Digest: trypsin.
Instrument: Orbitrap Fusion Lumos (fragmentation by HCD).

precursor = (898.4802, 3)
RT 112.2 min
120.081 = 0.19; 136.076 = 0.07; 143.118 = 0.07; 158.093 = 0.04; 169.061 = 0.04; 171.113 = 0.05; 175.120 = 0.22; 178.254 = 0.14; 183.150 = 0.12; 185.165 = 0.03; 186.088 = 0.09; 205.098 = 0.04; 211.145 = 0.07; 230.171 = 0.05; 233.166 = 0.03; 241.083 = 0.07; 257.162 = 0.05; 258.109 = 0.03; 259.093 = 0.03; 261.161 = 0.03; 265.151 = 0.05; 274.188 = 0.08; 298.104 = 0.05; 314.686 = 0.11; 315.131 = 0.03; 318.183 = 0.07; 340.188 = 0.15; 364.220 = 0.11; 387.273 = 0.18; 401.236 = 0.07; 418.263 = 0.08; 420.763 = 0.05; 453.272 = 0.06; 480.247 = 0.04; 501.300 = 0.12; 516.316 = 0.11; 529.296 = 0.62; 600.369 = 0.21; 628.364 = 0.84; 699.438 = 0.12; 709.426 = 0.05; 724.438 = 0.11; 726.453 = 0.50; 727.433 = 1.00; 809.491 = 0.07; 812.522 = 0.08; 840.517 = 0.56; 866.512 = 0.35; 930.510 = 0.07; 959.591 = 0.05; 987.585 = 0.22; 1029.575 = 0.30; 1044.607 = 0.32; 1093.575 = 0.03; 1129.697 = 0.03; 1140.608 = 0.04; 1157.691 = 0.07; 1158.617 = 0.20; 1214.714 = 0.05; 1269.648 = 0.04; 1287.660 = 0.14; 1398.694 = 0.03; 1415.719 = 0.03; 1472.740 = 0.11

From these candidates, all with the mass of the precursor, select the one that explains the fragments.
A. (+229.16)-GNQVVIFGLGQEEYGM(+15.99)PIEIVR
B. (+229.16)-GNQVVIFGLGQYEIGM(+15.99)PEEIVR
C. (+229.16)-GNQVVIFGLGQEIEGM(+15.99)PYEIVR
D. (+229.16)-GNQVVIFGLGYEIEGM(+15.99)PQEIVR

Candidate A. The counts of b and y ions that match are 16 for A, 13 for B, 14 for C and 13 for D.

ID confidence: 0.99
Explained peaks: {"b5": 727.433, "b4": 628.364, "b3": 529.296, "b6": 840.517, "y6": 726.453, "y8-CH4SO": 866.512, "b8": 1044.607, "y9-CH4SO": 1029.575, "b7": 987.585, "y1": 175.120, "a4": 600.369, "y10-CH4SO": 1158.617, "immonium F": 120.081, "y3": 387.273, "internal PIE": 340.188, "y11-CH4SO": 1287.660, "a5": 699.438, "a3": 501.300, "internal PI-CO": 183.150, "y13-CH4SO": 1472.740, "y4": 516.316, "internal GQ": 186.088, "y2": 274.188, "a6": 812.522, "b9": 1157.691, "immonium Y": 136.076, "b2": 401.236, "internal IFG": 318.183, "y8": 930.510, "y7-CH4SO": 809.491, "internal PI": 211.145, "internal EE-H2O": 241.083, "internal GL-CO": 143.118, "internal PIEI": 453.272, "y2-NH3": 257.162, "b5-H2O": 709.426, "cleaved tag": 230.171, "a7": 959.591, "b10": 1214.714, "internal GL": 171.113, "internal FG": 205.098, "y1-NH3": 158.093, "internal GQE": 315.131, "a9": 1129.697, "internal EE": 259.093, "internal IF": 261.161, "y9": 1093.575, "internal IF-CO": 233.166, "y12-CH4SO": 1415.719, "internal QE": 258.109}